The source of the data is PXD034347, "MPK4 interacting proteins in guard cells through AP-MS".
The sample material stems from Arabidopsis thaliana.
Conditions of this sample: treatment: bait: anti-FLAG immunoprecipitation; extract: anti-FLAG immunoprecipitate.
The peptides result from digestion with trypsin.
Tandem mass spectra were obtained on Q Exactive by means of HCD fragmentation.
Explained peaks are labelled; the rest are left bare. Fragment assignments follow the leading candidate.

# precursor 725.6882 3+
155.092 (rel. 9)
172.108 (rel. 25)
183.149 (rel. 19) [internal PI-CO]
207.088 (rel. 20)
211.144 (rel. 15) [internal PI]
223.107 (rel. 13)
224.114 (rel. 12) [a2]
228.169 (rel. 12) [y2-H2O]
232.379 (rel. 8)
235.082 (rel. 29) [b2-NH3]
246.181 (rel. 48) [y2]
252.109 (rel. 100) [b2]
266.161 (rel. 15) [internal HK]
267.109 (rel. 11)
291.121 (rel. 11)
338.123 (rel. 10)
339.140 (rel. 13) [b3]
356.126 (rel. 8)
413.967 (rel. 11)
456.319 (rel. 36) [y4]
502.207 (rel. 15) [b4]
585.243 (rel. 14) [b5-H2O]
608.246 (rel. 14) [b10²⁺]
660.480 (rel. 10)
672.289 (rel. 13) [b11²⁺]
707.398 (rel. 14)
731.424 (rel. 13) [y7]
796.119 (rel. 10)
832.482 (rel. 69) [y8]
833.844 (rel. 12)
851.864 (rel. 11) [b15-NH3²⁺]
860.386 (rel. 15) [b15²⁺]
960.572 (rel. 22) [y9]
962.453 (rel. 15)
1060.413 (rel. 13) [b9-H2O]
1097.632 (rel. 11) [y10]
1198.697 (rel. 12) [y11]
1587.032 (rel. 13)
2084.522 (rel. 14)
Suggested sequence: HNSYTC[Carbamidomethyl]E[Methyl]ATHKTSTSPIVK
Confidence in the match: very likely
Modified residues: carbamidomethylation on C6 and methylation on E7 | Chemical formula: C92H147N27O32S | Cleavages seen: 10 of 18 | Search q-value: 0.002 | Neutral mass: 2174.043 Da